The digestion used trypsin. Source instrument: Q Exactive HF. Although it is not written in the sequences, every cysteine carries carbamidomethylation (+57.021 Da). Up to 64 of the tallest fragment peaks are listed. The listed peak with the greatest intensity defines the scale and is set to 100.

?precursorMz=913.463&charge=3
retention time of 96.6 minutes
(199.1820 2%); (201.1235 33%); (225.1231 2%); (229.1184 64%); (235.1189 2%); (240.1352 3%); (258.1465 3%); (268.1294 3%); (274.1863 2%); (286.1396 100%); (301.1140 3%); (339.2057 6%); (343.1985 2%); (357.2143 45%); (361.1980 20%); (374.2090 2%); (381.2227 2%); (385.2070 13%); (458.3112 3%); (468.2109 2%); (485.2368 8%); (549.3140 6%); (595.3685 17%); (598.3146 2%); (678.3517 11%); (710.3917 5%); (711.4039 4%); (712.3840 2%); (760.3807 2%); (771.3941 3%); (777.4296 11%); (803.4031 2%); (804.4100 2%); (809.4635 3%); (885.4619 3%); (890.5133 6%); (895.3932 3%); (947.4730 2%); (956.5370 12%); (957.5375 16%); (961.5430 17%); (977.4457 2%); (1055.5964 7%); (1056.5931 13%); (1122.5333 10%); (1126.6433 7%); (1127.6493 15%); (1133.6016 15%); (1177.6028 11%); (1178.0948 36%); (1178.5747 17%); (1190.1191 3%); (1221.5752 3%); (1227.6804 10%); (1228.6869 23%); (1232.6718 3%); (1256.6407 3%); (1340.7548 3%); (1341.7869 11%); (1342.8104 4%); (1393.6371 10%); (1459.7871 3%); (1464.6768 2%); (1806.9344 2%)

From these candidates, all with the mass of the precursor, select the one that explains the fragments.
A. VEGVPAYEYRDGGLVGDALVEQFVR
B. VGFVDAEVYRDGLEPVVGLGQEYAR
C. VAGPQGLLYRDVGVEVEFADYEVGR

Option A: VEGVPAYEYRDGGLVGDALVEQFVR. The counts of b and y ions that match are 15 for A, 0 for B and 1 for C.

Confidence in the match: 0.99
Explained peaks: y2 (274.1863), y4 (549.3140), y5 (678.3517), y6 (777.4296), y7 (890.5133), y8 (961.5430), y10 (1133.6016), y11 (1232.6718), y14 (1459.7871), y21(2+) (1177.6028), b2 (229.1184), b3 (286.1396), b4 (385.2070), b13 (1393.6371), b15(2+) (803.4031), b3-H2O (268.1294), a2 (201.1235), a3 (258.1465), a4 (357.2143)
Apparently also in the isolation window: AIGDQLTAVFVDHGLLR [z=2] - y4 (458.3112), b5 (485.2368), y5 (595.3685), y6 (710.3917), y7 (809.4635), y8 (956.5370), y9 (1055.5964), y10 (1126.6433), y11 (1227.6804)